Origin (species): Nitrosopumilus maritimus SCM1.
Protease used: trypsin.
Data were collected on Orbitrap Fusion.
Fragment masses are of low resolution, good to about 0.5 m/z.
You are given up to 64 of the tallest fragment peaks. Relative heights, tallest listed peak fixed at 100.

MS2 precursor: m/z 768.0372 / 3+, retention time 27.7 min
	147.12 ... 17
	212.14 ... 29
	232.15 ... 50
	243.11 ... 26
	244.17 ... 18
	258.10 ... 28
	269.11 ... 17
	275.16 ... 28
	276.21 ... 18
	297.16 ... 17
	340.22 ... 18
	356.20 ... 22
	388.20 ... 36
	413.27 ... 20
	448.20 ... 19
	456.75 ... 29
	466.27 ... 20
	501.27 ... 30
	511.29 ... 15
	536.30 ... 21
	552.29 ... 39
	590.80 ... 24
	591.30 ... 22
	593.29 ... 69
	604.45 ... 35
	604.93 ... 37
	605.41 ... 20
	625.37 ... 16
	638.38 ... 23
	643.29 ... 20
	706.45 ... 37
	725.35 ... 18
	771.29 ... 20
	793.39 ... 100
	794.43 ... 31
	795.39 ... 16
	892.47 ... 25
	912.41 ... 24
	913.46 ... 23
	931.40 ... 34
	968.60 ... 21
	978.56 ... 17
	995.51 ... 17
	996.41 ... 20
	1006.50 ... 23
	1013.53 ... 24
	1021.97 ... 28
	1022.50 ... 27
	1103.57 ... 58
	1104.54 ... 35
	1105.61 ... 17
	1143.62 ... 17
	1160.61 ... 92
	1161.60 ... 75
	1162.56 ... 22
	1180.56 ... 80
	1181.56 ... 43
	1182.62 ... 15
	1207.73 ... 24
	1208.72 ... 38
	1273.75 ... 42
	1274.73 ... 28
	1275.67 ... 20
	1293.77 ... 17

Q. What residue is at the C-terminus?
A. Lysine, K.

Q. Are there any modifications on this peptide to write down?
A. Yes. To be listed: carbamidomethylation on C2 and carbamidomethylation on C20.

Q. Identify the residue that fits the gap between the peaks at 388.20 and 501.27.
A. That is a gap of 113.07, so it matches leucine or isoleucine (L/I) (residue mass 113.08).

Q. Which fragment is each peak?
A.
- 147.12: y1+
- 536.30: y4+
- 593.29: y5+
- 297.16: y5++
- 706.45: y6+
- 793.39: y7+
- 892.47: y8+
- 1006.50: y9+
- 1103.57: y10+
- 552.29: y10++
- 1160.61: y11+
- 1273.75: y12+
- 275.16: b2+
- 388.20: b3+
- 501.27: b4+
- 258.10: b2-NH3+
- 912.41: b8-H2O+
- 591.30: b11-H2O++
- 794.43: y7+ M+1
- 1104.54: y10+ M+1
- 1161.60: y11+ M+1
- 1274.73: y12+ M+1

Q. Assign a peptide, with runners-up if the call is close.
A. NC(cam)IINNNSVIGPNVSIGDNC(cam)K
Est. probability: 0.99

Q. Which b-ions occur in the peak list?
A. b2, b3 and b4.

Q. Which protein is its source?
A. Glucose-1-phosphate thymidyltransferase (Nmar_0124, A9A1Q3), residues 277 to 297.

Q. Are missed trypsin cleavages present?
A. None.

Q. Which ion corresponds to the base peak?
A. m/z 793.39 is assigned as y7+, that is, the last 7 residues (SIGDNCK), charge 1+.